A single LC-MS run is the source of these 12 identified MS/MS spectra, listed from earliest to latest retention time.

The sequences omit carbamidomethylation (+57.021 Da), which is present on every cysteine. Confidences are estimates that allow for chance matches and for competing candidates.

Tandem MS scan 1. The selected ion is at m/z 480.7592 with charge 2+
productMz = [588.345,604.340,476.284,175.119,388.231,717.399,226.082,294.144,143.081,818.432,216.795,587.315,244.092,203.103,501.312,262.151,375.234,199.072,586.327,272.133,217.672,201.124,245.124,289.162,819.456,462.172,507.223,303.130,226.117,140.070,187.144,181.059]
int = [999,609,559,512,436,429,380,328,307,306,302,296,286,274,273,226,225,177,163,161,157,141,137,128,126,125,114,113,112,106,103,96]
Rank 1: ENIQTISR (99%)
Modified residues: none; Neutral mass: 959.504 Da
Identified fragments:
| m/z | ion |
|---|---|
| 175.119 | y1 |
| 226.082 | b2-H2O |
| 244.092 | b2 |
| 245.124 | y2-NH3 |
| 262.151 | y2 |
| 375.234 | y3 |
| 476.284 | y4 |
| 586.327 | y5-H2O |
| 587.315 | y5-NH3 |
| 604.340 | y5 |

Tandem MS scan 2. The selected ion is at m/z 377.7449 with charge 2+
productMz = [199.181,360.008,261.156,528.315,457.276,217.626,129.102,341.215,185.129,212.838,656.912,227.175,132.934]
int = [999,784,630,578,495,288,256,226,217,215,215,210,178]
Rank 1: LIAPVGGK (90%)
Modified residues: none; Neutral mass: 753.475 Da
Identified fragments:
| m/z | ion |
|---|---|
| 129.102 | y1-H2O |
| 185.129 | IA internal |
| 199.181 | a2 |
| 227.175 | b2 |
| 261.156 | y3 |
| 457.276 | y5 |
| 528.315 | y6 |

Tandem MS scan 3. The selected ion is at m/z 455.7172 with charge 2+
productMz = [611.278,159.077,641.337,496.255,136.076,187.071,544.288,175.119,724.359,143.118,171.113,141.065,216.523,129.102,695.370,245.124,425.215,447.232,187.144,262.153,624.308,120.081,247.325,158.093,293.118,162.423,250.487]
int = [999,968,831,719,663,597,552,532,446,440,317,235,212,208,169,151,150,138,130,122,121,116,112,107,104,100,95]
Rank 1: DALDAYSR (99%)
Modified residues: none; Neutral mass: 909.420 Da
Identified fragments:
| m/z | ion |
|---|---|
| 136.076 | immonium Y |
| 158.093 | y1-NH3 |
| 159.077 | a2 |
| 175.119 | y1 |
| 187.071 | b2 |
| 245.124 | y2-NH3 |
| 262.153 | y2 |
| 425.215 | y3 |
| 496.255 | y4 |
| 611.278 | y5 |
| 724.359 | y6 |

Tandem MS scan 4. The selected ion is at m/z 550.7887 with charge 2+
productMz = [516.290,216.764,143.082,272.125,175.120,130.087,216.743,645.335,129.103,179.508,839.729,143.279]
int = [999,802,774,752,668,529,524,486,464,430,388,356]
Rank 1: AAEALEGGINR (99%)
Modified residues: none; Neutral mass: 1099.563 Da
Identified fragments:
| m/z | ion |
|---|---|
| 143.082 | b2 |
| 175.120 | y1 |
| 272.125 | b3 |
| 516.290 | y5 |
| 645.335 | y6 |

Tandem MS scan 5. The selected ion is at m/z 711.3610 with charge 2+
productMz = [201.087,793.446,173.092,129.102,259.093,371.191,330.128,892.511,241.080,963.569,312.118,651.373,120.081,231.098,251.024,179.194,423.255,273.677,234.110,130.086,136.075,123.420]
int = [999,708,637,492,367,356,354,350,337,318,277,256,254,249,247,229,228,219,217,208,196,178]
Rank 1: AEEEAVAAVEYIK (99%)
Modified residues: none; Neutral mass: 1420.707 Da
Identified fragments:
| m/z | ion |
|---|---|
| 129.102 | y1-H2O |
| 130.086 | y1-NH3 |
| 136.075 | immonium Y |
| 173.092 | a2 |
| 201.087 | b2 |
| 231.098 | EE-CO internal |
| 241.080 | EE-H2O internal |
| 259.093 | EE internal |
| 312.118 | b3-H2O |
| 330.128 | b3 |
| 371.191 | EAVA internal |
| 423.255 | y3 |
| 651.373 | y5 |
| 793.446 | y7 |
| 892.511 | y8 |
| 963.569 | y9 |

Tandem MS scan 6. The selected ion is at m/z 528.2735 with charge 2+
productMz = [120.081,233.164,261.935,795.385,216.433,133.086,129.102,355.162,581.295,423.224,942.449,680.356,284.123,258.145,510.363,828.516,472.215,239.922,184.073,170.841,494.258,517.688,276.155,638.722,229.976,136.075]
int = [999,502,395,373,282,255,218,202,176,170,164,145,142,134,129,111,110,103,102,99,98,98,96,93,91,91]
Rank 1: IFDVSAFEK (99%)
Modified residues: none; Neutral mass: 1054.532 Da
Identified fragments:
| m/z | ion |
|---|---|
| 120.081 | immonium F |
| 129.102 | y1-H2O |
| 233.164 | a2 |
| 258.145 | y2-H2O |
| 276.155 | y2 |
| 423.224 | y3 |
| 494.258 | y4 |
| 581.295 | y5 |
| 680.356 | y6 |
| 795.385 | y7 |
| 942.449 | y8 |

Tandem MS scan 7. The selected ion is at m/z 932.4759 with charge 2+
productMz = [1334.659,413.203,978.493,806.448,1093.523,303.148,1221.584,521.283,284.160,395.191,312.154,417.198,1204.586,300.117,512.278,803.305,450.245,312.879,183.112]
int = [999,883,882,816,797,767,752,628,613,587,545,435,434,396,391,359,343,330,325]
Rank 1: LDTTVIQDGDSVVAFQR (90%)
Modified residues: none; Neutral mass: 1862.937 Da
Identified fragments:
| m/z | ion |
|---|---|
| 312.154 | b3-H2O |
| 413.203 | b4-H2O |
| 417.198 | DTTV internal |
| 450.245 | y3 |
| 512.278 | b5-H2O |
| 521.283 | y4 |
| 806.448 | y7 |
| 978.493 | y9 |
| 1093.523 | y10 |
| 1221.584 | y11 |
| 1334.659 | y12 |

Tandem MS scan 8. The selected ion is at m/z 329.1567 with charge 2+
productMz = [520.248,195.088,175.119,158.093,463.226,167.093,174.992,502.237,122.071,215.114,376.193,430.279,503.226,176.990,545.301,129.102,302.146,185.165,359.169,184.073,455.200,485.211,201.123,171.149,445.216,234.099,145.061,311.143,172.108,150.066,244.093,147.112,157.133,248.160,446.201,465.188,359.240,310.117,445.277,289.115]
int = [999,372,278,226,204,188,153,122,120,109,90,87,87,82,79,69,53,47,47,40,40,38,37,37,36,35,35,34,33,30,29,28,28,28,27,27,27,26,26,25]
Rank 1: HGSGSGR (95%)
Modified residues: none; Neutral mass: 656.299 Da
Identified fragments:
| m/z | ion |
|---|---|
| 145.061 | GS internal |
| 158.093 | y1-NH3 |
| 167.093 | a2 |
| 175.119 | y1 |
| 195.088 | b2 |
| 215.114 | y2-NH3 |
| 289.115 | GSGS internal |
| 302.146 | y3-NH3 |
| 359.169 | y4-NH3 |
| 376.193 | y4 |
| 445.216 | y5-H2O |
| 446.201 | y5-NH3 |
| 463.226 | y5 |
| 465.188 | b6-H2O |
| 502.237 | y6-H2O |
| 503.226 | y6-NH3 |
| 520.248 | y6 |

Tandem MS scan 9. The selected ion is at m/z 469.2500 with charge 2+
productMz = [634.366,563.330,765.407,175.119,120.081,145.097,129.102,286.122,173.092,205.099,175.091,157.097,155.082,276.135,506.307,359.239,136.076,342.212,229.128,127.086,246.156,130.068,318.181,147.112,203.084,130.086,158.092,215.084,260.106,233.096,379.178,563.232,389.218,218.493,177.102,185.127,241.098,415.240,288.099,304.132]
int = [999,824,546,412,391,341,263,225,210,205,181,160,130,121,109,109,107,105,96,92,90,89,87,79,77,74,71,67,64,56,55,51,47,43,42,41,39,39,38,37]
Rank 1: ATMAGFLAR (99%)
Modified residues: none; Neutral mass: 936.485 Da
Identified fragments:
| m/z | ion |
|---|---|
| 120.081 | immonium F |
| 145.097 | a2 |
| 155.082 | b2-H2O |
| 158.092 | y1-NH3 |
| 173.092 | b2 |
| 175.091 | MA-CO internal |
| 175.119 | y1 |
| 185.127 | LA internal |
| 203.084 | MA internal |
| 205.099 | TM-CO internal |
| 215.084 | TM-H2O internal |
| 229.128 | y2-NH3 |
| 233.096 | TM internal |
| 246.156 | y2 |
| 260.106 | MAG internal |
| 276.135 | a3 |
| 286.122 | b3-H2O |
| 304.132 | b3 |
| 318.181 | GFL internal |
| 342.212 | y3-NH3 |
| 359.239 | y3 |
| 389.218 | AGFL internal |
| 506.307 | y4 |
| 563.330 | y5 |
| 634.366 | y6 |
| 765.407 | y7 |

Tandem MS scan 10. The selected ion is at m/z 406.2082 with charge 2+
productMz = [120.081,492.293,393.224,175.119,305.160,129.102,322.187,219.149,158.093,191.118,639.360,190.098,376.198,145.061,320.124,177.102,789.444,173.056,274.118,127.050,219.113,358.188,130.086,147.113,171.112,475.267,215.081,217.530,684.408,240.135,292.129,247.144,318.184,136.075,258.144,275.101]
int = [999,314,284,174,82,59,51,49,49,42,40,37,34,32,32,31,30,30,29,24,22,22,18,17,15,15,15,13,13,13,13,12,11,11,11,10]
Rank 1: DGFVAFR (99%)
Modified residues: none; Neutral mass: 810.402 Da
Identified fragments:
| m/z | ion |
|---|---|
| 120.081 | immonium F |
| 145.061 | a2 |
| 158.093 | y1-NH3 |
| 171.112 | VA internal |
| 173.056 | b2 |
| 175.119 | y1 |
| 191.118 | AF-CO internal |
| 219.113 | AF internal |
| 219.149 | FV-CO internal |
| 247.144 | FV internal |
| 292.129 | a3 |
| 305.160 | y2-NH3 |
| 318.184 | FVA internal |
| 320.124 | b3 |
| 322.187 | y2 |
| 376.198 | y3-NH3 |
| 393.224 | y3 |
| 475.267 | y4-NH3 |
| 492.293 | y4 |
| 639.360 | y5 |

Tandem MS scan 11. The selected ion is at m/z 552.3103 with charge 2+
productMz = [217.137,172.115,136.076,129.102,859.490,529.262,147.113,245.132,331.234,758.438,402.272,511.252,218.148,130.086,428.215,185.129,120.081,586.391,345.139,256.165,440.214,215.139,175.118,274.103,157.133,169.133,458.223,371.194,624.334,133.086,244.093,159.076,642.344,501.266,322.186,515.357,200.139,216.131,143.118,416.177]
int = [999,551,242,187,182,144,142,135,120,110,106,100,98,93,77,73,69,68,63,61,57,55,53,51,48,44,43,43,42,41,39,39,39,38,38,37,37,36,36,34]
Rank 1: MLTGDALAIAK (99%)
Modified residues: none; Neutral mass: 1102.606 Da
Identified fragments:
| m/z | ion |
|---|---|
| 129.102 | y1-H2O |
| 130.086 | y1-NH3 |
| 147.113 | y1 |
| 157.133 | AL-CO internal |
| 159.076 | TG internal |
| 185.129 | AL internal |
| 200.139 | y2-H2O |
| 215.139 | LT internal |
| 217.137 | a2 |
| 218.148 | y2 |
| 244.093 | GDA internal |
| 245.132 | b2 |
| 256.165 | ALA internal |
| 274.103 | TGD internal |
| 331.234 | y3 |
| 345.139 | TGDA internal |
| 371.194 | DALA internal |
| 402.272 | y4 |
| 515.357 | y5 |
| 586.391 | y6 |
| 758.438 | y8 |
| 859.490 | y9 |

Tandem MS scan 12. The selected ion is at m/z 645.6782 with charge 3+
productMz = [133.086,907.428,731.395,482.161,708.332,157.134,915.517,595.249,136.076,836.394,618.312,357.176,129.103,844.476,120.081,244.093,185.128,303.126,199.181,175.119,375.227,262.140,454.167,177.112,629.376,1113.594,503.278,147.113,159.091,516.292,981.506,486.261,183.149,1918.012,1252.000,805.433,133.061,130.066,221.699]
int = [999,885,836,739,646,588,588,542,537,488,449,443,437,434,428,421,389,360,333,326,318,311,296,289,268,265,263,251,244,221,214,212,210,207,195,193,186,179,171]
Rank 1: DDNHIIQAIAILDQLDK (99%)
Modified residues: none; Neutral mass: 1934.013 Da
Identified fragments:
| m/z | ion |
|---|---|
| 129.103 | y1-H2O |
| 147.113 | y1 |
| 157.134 | AI-CO internal |
| 185.128 | AI internal |
| 244.093 | DQ internal |
| 262.140 | y2 |
| 357.176 | LDQ internal |
| 375.227 | y3 |
| 454.167 | a4 |
| 482.161 | b4 |
| 486.261 | y4-NH3 |
| 503.278 | y4 |
| 595.249 | b5 |
| 618.312 | y5 |
| 708.332 | b6 |
| 731.395 | y6 |
| 836.394 | b7 |
| 844.476 | y7 |
| 907.428 | b8 |
| 915.517 | y8 |

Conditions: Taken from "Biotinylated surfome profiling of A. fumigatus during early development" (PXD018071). Origin (species): Aspergillus fumigatus CEA10. Sample details: strain: CEA10; extract: SDS buffer extract. Protein digestion was performed with trypsin. The spectra were recorded on Q Exactive HF.